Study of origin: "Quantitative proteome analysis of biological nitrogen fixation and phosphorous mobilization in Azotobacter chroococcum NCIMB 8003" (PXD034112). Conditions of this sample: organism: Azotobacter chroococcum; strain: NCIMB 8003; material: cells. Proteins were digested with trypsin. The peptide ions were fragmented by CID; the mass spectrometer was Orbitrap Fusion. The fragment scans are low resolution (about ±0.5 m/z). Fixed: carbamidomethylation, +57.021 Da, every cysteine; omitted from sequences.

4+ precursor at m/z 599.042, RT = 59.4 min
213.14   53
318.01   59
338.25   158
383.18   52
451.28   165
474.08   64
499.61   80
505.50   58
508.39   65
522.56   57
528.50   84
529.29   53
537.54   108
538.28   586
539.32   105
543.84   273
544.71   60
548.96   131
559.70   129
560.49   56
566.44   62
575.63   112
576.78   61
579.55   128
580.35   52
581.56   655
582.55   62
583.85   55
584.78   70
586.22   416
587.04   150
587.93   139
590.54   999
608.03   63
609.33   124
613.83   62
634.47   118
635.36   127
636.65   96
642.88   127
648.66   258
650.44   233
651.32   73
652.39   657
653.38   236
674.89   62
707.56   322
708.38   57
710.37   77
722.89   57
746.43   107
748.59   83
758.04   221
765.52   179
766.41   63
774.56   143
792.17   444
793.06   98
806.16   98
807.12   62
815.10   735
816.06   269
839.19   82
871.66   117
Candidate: M[+15.9949]KDEEWHDVINTNLNSLYR (0.98)
Matched intensity: 45%; Bonds covered: 8 of 18; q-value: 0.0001; Residues the ladder does not order: M1-I10, Y18-R19
Peak identities: y2 = 338.25; y3 = 451.28; y4 = 538.28; y5 = 652.39; y6 = 765.52; b10++ = 650.44; b11++ = 707.56; b12++ = 758.04; b13++ = 815.10; b14++ = 871.66; b14+++ = 581.56; b16+++ = 648.66; y5-NH3 = 635.36; b9-H2O++ = 584.78; y4 iso1 = 539.32; y5 iso1 = 653.38; y6 iso1 = 766.41